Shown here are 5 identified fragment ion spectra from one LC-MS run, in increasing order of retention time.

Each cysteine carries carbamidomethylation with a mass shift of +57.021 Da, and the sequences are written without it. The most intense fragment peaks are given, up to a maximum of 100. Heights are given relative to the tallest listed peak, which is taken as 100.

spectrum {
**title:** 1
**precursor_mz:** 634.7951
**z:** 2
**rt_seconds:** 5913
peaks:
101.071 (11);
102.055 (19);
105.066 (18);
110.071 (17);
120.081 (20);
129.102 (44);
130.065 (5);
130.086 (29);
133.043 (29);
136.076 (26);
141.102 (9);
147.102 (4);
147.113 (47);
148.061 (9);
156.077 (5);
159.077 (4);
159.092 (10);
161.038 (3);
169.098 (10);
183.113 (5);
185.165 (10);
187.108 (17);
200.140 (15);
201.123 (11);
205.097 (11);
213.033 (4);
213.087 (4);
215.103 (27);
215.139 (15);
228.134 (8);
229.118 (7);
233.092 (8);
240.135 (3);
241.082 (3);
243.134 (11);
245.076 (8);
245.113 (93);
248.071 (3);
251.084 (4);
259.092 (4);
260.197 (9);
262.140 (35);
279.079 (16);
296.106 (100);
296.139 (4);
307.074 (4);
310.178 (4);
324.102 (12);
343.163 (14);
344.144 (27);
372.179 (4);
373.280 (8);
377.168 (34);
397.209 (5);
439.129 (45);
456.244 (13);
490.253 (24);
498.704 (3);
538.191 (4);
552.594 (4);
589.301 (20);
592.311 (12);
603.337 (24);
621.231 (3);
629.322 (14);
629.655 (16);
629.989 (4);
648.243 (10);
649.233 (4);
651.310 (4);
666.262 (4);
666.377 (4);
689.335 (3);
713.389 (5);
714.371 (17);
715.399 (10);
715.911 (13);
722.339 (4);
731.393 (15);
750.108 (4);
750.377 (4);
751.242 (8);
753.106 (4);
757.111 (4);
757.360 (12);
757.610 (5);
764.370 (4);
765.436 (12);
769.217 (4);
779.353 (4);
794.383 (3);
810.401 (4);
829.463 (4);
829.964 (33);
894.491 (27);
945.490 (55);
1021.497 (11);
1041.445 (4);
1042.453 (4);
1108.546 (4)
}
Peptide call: CYDVQIIDDK
Reliability: firm
Fragment ions: a2 at 296.106, y2-NH3 at 245.113, y8 at 945.490, y1 at 147.113, b3 at 439.129, y1-H2O at 129.102, y2 at 262.140, y3 at 377.168, a1 at 133.043, y1-NH3 at 130.086, internal IDD at 344.144, internal DV at 215.103, imm(Y) at 136.076, y5 at 603.337, y4 at 490.253, y6-NH3 at 714.371, internal DV-CO at 187.108, y6 at 731.393, internal VQ-CO at 200.140, internal DVQ at 343.163, internal DVQI at 456.244, b2 at 324.102, internal ID-CO at 201.123, imm(Q) at 101.071, b5-H2O at 648.243, internal VQ at 228.134, internal ID at 229.118, y6-H2O at 713.389, y9 at 1108.546, b4 at 538.191, b5 at 666.262, b5-NH3 at 649.233

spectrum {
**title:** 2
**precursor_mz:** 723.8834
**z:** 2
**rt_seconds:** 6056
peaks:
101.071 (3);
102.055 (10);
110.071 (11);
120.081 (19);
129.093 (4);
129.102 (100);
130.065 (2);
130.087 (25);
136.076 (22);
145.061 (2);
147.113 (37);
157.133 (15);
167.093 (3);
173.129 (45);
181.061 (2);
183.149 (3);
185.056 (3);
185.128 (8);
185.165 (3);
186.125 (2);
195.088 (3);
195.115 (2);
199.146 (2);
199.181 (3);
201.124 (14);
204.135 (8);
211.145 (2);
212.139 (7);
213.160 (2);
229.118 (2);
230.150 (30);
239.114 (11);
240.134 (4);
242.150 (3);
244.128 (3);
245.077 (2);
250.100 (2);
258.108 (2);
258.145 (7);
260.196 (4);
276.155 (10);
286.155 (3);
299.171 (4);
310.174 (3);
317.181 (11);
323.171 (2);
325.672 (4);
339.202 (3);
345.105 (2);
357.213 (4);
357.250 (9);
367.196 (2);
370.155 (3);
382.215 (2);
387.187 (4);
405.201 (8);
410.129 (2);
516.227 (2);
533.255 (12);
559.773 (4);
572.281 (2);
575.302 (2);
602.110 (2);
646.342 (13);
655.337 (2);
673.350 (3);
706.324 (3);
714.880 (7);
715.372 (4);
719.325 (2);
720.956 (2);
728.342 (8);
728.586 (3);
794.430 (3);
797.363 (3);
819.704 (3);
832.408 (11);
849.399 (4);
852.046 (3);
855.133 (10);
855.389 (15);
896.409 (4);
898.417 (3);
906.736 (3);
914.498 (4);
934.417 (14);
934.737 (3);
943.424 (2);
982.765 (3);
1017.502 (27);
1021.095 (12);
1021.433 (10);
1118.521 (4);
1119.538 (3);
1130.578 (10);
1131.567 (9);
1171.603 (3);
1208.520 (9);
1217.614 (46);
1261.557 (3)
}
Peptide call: TKSLGQWLQEEK
Reliability: firm
Fragment ions: y1-H2O at 129.102, y10 at 1217.614, y1 at 147.113, b2 at 230.150, y8 at 1017.502, y1-NH3 at 130.087, y5 at 646.342, y4 at 533.255, b3 at 317.181, y6 at 832.408, y9 at 1130.578, imm(E) at 102.055, y2 at 276.155, y3 at 405.201, b2-H2O at 212.139, y2-H2O at 258.145, precursor-H2O²⁺ at 714.880, b3-H2O at 299.171, precursor-NH3²⁺ at 715.372, b8 at 914.498, y3-H2O at 387.187, imm(Q) at 101.071, y11²⁺ at 673.350, b10 at 1171.603, y4-NH3 at 516.227

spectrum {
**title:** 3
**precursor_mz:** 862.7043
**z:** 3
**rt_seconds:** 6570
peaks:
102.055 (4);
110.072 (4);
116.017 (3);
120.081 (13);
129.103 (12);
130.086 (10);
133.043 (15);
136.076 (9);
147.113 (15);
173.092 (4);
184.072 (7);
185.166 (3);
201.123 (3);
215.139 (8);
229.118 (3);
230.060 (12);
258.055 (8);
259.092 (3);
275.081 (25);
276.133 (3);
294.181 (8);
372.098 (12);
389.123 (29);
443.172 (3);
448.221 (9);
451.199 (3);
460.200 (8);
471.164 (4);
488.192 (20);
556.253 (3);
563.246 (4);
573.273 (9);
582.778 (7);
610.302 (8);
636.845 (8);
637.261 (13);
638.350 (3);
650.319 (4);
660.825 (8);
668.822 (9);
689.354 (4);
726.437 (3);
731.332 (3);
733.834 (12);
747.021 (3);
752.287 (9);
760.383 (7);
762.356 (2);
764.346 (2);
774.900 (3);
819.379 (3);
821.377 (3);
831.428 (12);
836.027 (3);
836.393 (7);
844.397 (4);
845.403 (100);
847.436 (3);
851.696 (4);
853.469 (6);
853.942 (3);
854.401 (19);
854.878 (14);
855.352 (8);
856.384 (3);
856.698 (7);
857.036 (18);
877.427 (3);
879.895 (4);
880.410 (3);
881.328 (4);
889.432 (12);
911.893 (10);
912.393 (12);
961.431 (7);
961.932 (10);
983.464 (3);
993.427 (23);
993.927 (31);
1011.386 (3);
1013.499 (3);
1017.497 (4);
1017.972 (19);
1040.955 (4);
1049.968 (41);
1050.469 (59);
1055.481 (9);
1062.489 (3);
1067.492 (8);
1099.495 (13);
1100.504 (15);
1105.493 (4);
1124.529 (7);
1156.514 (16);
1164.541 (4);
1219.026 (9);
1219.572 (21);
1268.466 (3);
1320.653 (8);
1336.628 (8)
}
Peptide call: CNNVLYIRGVEEEEEDGEM[Oxidation]RE
Reliability: firm
Fragment ions: y17²⁺ iso1 at 1050.469, y17²⁺ at 1049.968, y16²⁺ iso1 at 993.927, b3 at 389.123, b2 at 275.081, y16²⁺ at 993.427, b4 at 488.192, y17-CH4SO²⁺ at 1017.972, precursor-NH3³⁺ at 857.036, y19²⁺ at 1156.514, a1 at 133.043, y5 at 637.261, y18²⁺ at 1099.495, y15²⁺ iso1 at 912.393, b3-NH3 at 372.098, y15²⁺ at 911.893, y16-CH4SO²⁺ iso1 at 961.932, imm(Y) at 136.076, y6 at 752.287, y14²⁺ at 855.352, a4 at 460.200, b2-NH3 at 258.055, y19-CH4SO²⁺ at 1124.529, y16-CH4SO²⁺ at 961.431, precursor-H2O³⁺ at 856.698, y17-H2O²⁺ at 1040.955, b14-H2O²⁺ at 844.397, imm(E) at 102.055, y15-CH4SO²⁺ at 879.895, b4-NH3 at 471.164, y7 at 881.328, y3 at 451.199, y10 at 1268.466, b7 at 877.427, b6 at 764.346

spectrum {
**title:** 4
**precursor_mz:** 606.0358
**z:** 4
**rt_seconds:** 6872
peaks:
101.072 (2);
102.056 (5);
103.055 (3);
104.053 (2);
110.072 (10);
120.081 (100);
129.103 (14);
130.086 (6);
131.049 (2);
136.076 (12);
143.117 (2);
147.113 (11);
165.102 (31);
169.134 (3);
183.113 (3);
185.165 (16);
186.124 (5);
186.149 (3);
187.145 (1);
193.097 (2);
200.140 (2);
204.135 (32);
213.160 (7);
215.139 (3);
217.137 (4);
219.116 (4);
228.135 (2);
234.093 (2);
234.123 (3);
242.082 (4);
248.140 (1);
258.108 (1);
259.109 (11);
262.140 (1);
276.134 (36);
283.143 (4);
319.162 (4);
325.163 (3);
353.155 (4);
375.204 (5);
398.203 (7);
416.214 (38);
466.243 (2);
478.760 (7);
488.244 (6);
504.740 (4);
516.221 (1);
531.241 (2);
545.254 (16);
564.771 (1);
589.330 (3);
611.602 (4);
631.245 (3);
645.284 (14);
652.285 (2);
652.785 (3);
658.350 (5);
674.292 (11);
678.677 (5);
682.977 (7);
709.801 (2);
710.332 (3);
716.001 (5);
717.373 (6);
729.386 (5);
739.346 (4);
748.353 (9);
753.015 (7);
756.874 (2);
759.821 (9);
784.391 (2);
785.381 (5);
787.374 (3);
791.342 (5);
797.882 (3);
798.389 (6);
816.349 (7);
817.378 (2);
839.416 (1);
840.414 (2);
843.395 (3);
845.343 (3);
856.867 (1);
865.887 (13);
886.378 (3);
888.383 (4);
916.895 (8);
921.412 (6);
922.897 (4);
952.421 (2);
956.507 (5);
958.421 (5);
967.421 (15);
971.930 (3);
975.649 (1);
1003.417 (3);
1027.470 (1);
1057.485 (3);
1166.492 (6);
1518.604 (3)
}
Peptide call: FQVITGGHYDVDCRLEDPDGK
Reliability: firm
Fragment ions: imm(F) at 120.081, y4 at 416.214, b2 at 276.134, y2 at 204.135, y9²⁺ at 545.254, internal VI-CO at 185.165, y17²⁺ at 967.421, y17³⁺ at 645.284, y1-H2O at 129.103, imm(Y) at 136.076, b2-NH3 at 259.109, y1 at 147.113, imm(H) at 110.072, y16²⁺ at 916.895, y18³⁺ at 682.977, internal VI at 213.160, y4-H2O at 398.203, y1-NH3 at 130.086, y13²⁺ at 791.342, y19³⁺ at 716.001, y17-H2O²⁺ at 958.421, b3 at 375.204, imm(E) at 102.056, y2-H2O at 186.124, y15²⁺ at 888.383, y16³⁺ at 611.602, y3 at 319.162, internal TGGH at 353.155, b5 at 589.330, internal IT at 215.139, imm(Q) at 101.072, y5 at 531.241, internal QV at 228.135, internal QV-CO at 200.140, internal IT-CO at 187.145, a2 at 248.140

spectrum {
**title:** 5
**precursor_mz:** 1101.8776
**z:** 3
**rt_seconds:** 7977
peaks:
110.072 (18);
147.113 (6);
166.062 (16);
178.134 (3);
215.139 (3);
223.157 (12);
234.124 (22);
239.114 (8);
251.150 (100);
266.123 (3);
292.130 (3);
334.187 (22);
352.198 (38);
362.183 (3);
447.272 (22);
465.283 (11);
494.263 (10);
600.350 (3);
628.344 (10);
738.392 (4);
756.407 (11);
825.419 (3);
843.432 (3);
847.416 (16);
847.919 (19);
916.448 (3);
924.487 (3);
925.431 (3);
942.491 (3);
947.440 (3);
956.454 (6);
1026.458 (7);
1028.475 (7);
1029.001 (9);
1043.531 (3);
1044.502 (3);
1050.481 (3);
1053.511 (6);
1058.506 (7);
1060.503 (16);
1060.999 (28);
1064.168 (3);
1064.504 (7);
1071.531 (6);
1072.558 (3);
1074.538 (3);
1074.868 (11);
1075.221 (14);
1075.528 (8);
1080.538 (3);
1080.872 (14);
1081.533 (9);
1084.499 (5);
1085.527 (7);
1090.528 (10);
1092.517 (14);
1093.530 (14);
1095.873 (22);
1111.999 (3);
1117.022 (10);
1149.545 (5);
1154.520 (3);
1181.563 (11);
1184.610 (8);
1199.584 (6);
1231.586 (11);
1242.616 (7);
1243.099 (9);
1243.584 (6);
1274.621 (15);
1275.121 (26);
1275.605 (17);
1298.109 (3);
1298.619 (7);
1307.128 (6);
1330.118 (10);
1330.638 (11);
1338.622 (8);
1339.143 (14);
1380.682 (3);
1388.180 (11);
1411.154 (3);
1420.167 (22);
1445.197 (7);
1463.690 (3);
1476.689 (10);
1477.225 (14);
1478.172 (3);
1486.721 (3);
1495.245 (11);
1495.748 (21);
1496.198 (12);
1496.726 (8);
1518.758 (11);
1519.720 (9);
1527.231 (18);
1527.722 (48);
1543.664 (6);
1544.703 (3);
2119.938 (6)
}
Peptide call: LHTIYQSVELPETHQM[Oxidation]LLQTCRDFAEK
Reliability: firm
Fragment ions: b2 at 251.150, y12 at 1527.722, b3 at 352.198, y17²⁺ iso1 at 1060.999, y21²⁺ iso1 at 1275.121, y23²⁺ at 1420.167, precursor-H2O³⁺ at 1095.873, b4-H2O at 447.272, b3-H2O at 334.187, imm(H) at 110.072, y25²⁺ at 1527.231, y17²⁺ at 1060.503, y21²⁺ at 1274.621, b22-H2O²⁺ at 1339.143, a2 at 223.157, b4 at 465.283, y19²⁺ at 1181.563, b6 at 756.407, b5 at 628.344, y24²⁺ at 1476.689, y4 at 494.263, y22-NH3²⁺ at 1330.118, y18²⁺ at 1117.022, internal HT at 239.114, b10 at 1184.610, y22²⁺ at 1338.622, y8 at 1026.458, b9 at 1071.531, y1 at 147.113, b6-H2O at 738.392, b8 at 942.491, a5 at 600.350, b7 at 843.432, internal YQ at 292.130, internal TI at 215.139, y11 at 1380.682, y9 at 1154.520, b8-H2O at 924.487, y15²⁺ at 947.440, y7 at 925.431, y23-H2O²⁺ at 1411.154, internal HQ at 266.123, b7-H2O at 825.419, precursor-CH4SO³⁺ at 1080.538

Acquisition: The sample analysed here came from Homo sapiens. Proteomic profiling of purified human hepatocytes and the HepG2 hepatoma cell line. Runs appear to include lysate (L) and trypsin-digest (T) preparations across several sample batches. Experimental condition: method: Q Exactive, LC-MS/MS. Fragmentation was done with HCD.